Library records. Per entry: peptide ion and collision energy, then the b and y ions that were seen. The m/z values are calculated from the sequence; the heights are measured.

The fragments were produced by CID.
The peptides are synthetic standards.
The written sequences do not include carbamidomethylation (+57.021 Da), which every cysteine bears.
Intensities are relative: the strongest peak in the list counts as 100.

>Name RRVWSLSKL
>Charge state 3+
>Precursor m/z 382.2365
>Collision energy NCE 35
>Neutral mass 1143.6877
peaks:
130.602 1 (y2^2+), 132.102 10 (y1)
157.108 1 (b2^2+), 174.118 1 (y3^2+)
206.643 1 (b3^2+), 230.660 1 (y4^2+)
260.197 1 (y2), 274.176 1 (y5^2+)
299.682 1 (b4^2+), 313.210 1 (b2)
343.198 2 (b5^2+), 347.229 2 (y3)
367.216 17 (y6^2+), 399.740 8 (b6^2+)
412.278 1 (b3), 416.750 1 (y7^2+)
443.256 31 (b7^2+), 460.313 2 (y4)
507.304 100 (b8^2+), 547.345 2 (y5)
598.357 1 (b4), 685.389 1 (b5)
733.424 1 (y6), 798.473 1 (b6)
832.493 1 (y7), 885.505 1 (b7)
//

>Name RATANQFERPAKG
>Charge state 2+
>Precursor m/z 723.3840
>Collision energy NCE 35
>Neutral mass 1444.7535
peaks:
204.134 1 (y2), 228.146 1 (b2)
275.171 1 (y3), 329.188 1 (y6^2+)
329.193 1 (b3), 372.224 5 (y4)
400.230 1 (b4), 514.273 1 (b5)
523.773 7 (y9^2+), 528.325 13 (y5)
537.776 27 (b9^2+), 586.302 1 (b10^2+)
609.815 2 (y11^2+), 621.821 3 (b11^2+)
642.332 5 (b6), 657.368 2 (y6)
685.868 100 (b12^2+), 789.400 2 (b7)
804.436 2 (y7), 918.443 18 (b8)
932.495 2 (y8), 1046.538 2 (y9)
1074.544 4 (b9), 1117.575 1 (y10)
1171.597 1 (b10), 1218.623 2 (y11)
1289.660 3 (y12), 1370.729 1 (b12)
//

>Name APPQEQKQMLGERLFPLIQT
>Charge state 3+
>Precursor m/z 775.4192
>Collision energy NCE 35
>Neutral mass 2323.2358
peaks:
248.124 2 (y2), 361.208 1 (y3)
394.208 1 (b4), 454.235 1 (b8^2+)
474.292 1 (y4), 494.303 1 (y8^2+)
519.755 1 (b9^2+), 523.251 1 (b5)
571.345 20 (y5), 576.298 1 (b10^2+)
587.335 1 (y10^2+), 604.808 1 (b11^2+)
651.310 1 (b6), 669.330 1 (b12^2+)
709.397 1 (y12^2+), 718.413 3 (y6)
747.380 2 (b13^2+), 779.405 1 (b7)
803.922 11 (b14^2+), 831.497 1 (y7)
877.456 99 (b15^2+), 907.463 1 (b8)
925.983 2 (b16^2+), 966.025 1 (y16^2+)
982.525 43 (b17^2+), 987.599 1 (y8)
1030.054 1 (y17^2+), 1039.067 100 (b18^2+)
1078.580 1 (y18^2+), 1103.096 5 (b19^2+)
1116.641 1 (y9), 1151.588 1 (b10)
1173.663 1 (y10), 1337.652 1 (b12)
1673.941 1 (y14), 1753.905 1 (b15)
//

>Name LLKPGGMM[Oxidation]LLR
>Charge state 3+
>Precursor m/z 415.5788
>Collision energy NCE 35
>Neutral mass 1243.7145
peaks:
175.119 1 (y1), 178.139 1 (b3^2+)
201.147 1 (y3^2+), 226.665 1 (b4^2+)
227.175 7 (b2), 255.176 1 (b5^2+)
274.665 2 (y4^2+), 283.687 1 (b6^2+)
288.203 2 (y2), 340.185 1 (y5^2+)
349.207 2 (b7^2+), 355.270 1 (b3)
368.696 1 (y6^2+), 397.207 1 (y7^2+)
401.287 4 (y3), 422.725 1 (b8^2+)
445.733 20 (y8^2+), 452.323 1 (b4)
479.267 1 (b9^2+), 509.345 1 (b5)
509.780 100 (y9^2+), 535.809 1 (b10^2+)
548.323 4 (y4), 566.323 20 (y10^2+)
566.366 20 (b6), 679.363 1 (y5)
697.407 1 (b7), 736.384 1 (y6)
793.406 1 (y7), 844.442 1 (b8)
890.459 2 (y8), 957.526 1 (b9)
//

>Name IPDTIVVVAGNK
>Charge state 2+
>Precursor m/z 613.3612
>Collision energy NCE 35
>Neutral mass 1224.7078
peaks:
211.144 2 (b2), 261.156 1 (y2)
294.179 1 (y6^2+), 318.177 5 (y3)
326.171 3 (b3), 389.214 11 (y4)
400.255 1 (y8^2+), 427.219 11 (b4)
450.779 1 (y9^2+), 488.283 12 (y5)
508.293 2 (y10^2+), 540.303 8 (b5)
556.819 100 (y11^2+), 587.351 20 (y6)
639.371 4 (b6), 686.420 48 (y7)
738.440 4 (b7), 799.504 15 (y8)
837.508 4 (b8), 900.551 14 (y9)
908.545 2 (b9), 965.567 1 (b10)
1015.578 21 (y10), 1079.609 1 (b11)
1112.631 12 (y11)
//

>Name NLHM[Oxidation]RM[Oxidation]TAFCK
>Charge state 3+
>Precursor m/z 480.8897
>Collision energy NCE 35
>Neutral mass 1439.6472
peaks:
147.113 2 (y1), 183.100 3 (b3^2+)
228.134 5 (b2), 263.128 1 (y4^2+)
307.143 2 (y2), 334.668 2 (b5^2+)
365.193 5 (b3), 387.170 6 (y6^2+)
408.186 3 (b6^2+), 454.212 52 (y3)
465.220 16 (y7^2+), 494.229 3 (b8^2+)
512.229 3 (b4), 525.249 4 (y4)
538.738 16 (y8^2+), 567.763 5 (b9^2+)
607.267 100 (y9^2+), 626.297 3 (y5)
647.778 8 (b10^2+), 663.809 6 (y10^2+)
773.332 2 (y6), 815.365 1 (b6)
929.433 1 (y7), 987.450 1 (b8)
1076.469 1 (y8)
//

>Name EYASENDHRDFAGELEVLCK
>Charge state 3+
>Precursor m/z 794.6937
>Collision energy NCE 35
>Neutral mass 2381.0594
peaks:
260.152 1 (y4^2+), 293.113 7 (b2)
307.143 24 (y2), 364.150 2 (b3)
381.215 2 (y6^2+), 420.228 14 (y3)
445.736 6 (y7^2+), 451.182 3 (b4)
474.247 4 (y8^2+), 519.296 56 (y4)
551.731 6 (b9^2+), 583.300 7 (y10^2+)
609.245 16 (b10^2+), 648.339 35 (y5)
682.779 28 (b11^2+), 694.268 10 (b6)
718.297 57 (b12^2+), 718.864 57 (y12^2+)
746.808 13 (b13^2+), 761.423 41 (y6)
787.393 47 (y13^2+), 809.295 2 (b7)
811.329 12 (b14^2+), 844.907 28 (y14^2+)
867.871 25 (b15^2+), 890.465 11 (y7)
901.928 56 (y15^2+), 932.393 51 (b16^2+)
946.354 13 (b8), 947.487 81 (y8)
966.449 41 (y16^2+), 981.927 19 (b17^2+)
1009.965 75 (y17^2+), 1018.524 48 (y9)
1038.469 31 (b18^2+), 1045.484 100 (y18^2+)
1102.455 6 (b9), 1127.016 3 (y19^2+)
1165.592 24 (y10), 1217.482 3 (b10)
1280.619 7 (y11), 1364.550 1 (b11)
1435.587 1 (b12), 1492.609 1 (b13)
1573.779 1 (y13)
//

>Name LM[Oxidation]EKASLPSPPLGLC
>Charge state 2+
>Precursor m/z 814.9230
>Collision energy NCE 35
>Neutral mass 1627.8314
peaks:
261.127 1 (b2), 292.133 1 (y2)
349.154 1 (y3), 390.169 2 (b3)
395.212 1 (b7^2+), 462.238 1 (y4)
487.255 1 (b9^2+), 518.264 2 (b4)
535.781 1 (b10^2+), 559.291 3 (y5)
584.308 3 (b11^2+), 589.301 4 (b5)
620.342 2 (y12^2+), 640.850 2 (b12^2+)
656.344 58 (y6), 669.360 6 (b13^2+)
676.333 13 (b6), 725.902 21 (b14^2+)
743.376 6 (y7), 758.381 5 (y14^2+)
789.417 90 (b7), 840.428 100 (y8)
886.470 4 (b8), 953.512 13 (y9)
973.502 30 (b9), 1040.544 4 (y10)
1070.555 2 (b10), 1111.582 4 (y11)
1167.608 1 (b11), 1239.677 1 (y12)
1280.692 7 (b12), 1337.713 3 (b13)
1368.719 4 (y13), 1450.797 3 (b14)
//

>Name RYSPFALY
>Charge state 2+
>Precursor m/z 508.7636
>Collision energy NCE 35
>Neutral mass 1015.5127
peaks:
182.081 31 (y1), 295.165 15 (y2)
320.172 1 (b2), 326.166 1 (b5^2+)
361.685 7 (b6^2+), 366.202 3 (y3)
407.204 2 (b3), 418.227 99 (b7^2+)
610.324 2 (y5), 651.325 6 (b5)
697.356 1 (y6), 722.362 41 (b6)
835.446 100 (b7)
//

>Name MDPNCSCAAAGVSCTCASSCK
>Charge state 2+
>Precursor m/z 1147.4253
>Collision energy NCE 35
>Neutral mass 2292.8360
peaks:
458.170 1 (b4), 481.208 3 (y4)
552.245 1 (y5), 580.231 1 (y10^2+)
618.201 7 (b5), 644.260 1 (y12^2+)
705.233 4 (b6), 712.275 8 (y6)
795.312 1 (y15^2+), 865.264 11 (b7)
918.844 6 (y17^2+), 936.301 17 (b8)
973.354 10 (y8), 975.865 3 (y18^2+)
1007.338 28 (b9), 1024.392 100 (y19^2+)
1060.386 69 (y9), 1078.375 38 (b10)
1081.905 1 (y20^2+), 1135.396 1 (b11)
1159.454 3 (y10), 1216.475 77 (y11)
1234.465 28 (b12), 1287.513 43 (y12)
1321.497 4 (b13), 1358.550 24 (y13)
1429.587 17 (y14), 1582.575 5 (b15)
1589.618 11 (y15), 1676.650 14 (y16)
1742.606 1 (b16), 1813.643 6 (b17)
1836.680 3 (y17), 1900.675 6 (b18)
1987.707 2 (b19)
//

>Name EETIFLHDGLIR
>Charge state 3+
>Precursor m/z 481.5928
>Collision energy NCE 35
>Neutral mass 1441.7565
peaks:
175.119 3 (y1), 201.147 1 (y3^2+)
259.092 2 (b2), 287.171 1 (y5^2+)
288.203 4 (y2), 355.701 100 (y6^2+)
360.140 1 (b3), 401.287 2 (y3)
412.243 41 (y7^2+), 458.309 15 (y4)
473.224 3 (b4), 485.777 68 (y8^2+)
493.235 1 (b8^2+), 542.319 13 (y9^2+)
573.336 29 (y5), 578.288 1 (b10^2+)
592.843 17 (y10^2+), 620.293 1 (b5)
634.830 1 (b11^2+), 657.364 1 (y11^2+)
710.394 22 (y6), 733.377 1 (b6)
823.478 1 (y7), 870.436 1 (b7)
970.547 1 (y8)
//

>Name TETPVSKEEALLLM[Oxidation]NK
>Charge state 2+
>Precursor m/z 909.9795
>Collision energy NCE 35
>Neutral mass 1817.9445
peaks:
261.156 5 (y2), 332.145 1 (b3)
408.191 13 (y3), 429.198 2 (b4)
474.265 2 (y8^2+), 501.243 4 (b9^2+)
521.275 18 (y4), 528.266 6 (b5)
593.304 5 (b11^2+), 615.298 3 (b6)
634.359 21 (y5), 646.350 9 (y11^2+)
649.846 7 (b12^2+), 695.884 6 (y12^2+)
706.388 13 (b13^2+), 743.393 14 (b7)
744.411 76 (y13^2+), 747.443 22 (y6)
794.934 100 (y14^2+), 818.480 19 (y7)
836.927 21 (b15^2+), 859.456 26 (y15^2+)
872.436 38 (b8), 947.523 12 (y8)
1001.479 9 (b9), 1076.566 35 (y9)
1185.600 28 (b11), 1204.661 20 (y10)
1291.693 38 (y11), 1298.684 23 (b12)
1390.761 7 (y12), 1411.768 15 (b13)
1487.814 19 (y13), 1558.803 7 (b14)
1588.861 3 (y14), 1672.846 7 (b15)
//

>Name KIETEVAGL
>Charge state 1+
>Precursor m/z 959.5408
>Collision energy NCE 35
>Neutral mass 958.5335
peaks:
359.229 1 (y4), 371.229 4 (b3)
472.277 3 (b4), 488.271 1 (y5)
589.319 3 (y6), 601.319 15 (b5)
700.388 65 (b6), 718.362 2 (y7)
771.425 100 (b7), 828.446 41 (b8)
831.446 3 (y8)
//